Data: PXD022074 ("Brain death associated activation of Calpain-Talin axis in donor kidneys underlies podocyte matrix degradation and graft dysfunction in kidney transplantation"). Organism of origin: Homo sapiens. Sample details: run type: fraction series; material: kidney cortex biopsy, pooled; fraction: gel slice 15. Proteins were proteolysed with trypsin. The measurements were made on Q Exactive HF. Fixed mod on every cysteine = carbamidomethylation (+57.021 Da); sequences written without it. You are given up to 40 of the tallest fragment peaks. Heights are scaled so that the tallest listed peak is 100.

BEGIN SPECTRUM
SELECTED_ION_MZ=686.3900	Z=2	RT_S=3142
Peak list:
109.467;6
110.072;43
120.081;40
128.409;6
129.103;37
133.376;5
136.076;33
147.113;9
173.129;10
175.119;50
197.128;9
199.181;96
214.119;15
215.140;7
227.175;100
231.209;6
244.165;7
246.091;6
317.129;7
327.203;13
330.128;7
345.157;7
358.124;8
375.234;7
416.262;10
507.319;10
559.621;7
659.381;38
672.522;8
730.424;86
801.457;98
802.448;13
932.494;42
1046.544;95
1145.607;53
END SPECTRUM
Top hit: ILVNMAAGQVSIR (firm, 99%)
Modifications: none | Molecular formula: C59H106N18O17S | Calculated monoisotopic mass: 1370.7704 Da | Intensity explained: 72% | Organism: Homo sapiens | Observed mass: 1370.765 Da | Order not fixed by the main ion series: G8-V10, S11-I12
Matched peaks: 175.119 [y1], 199.181 [a2], 214.119 [internal VN], 227.175 [b2], 246.091 [internal NM], 317.129 [internal NMA], 327.203 [internal LVN], 345.157 [internal VNM], 375.234 [y3], 659.381 [y6], 730.424 [y7], 801.457 [y8], 932.494 [y9], 1046.544 [y10], 1145.607 [y11]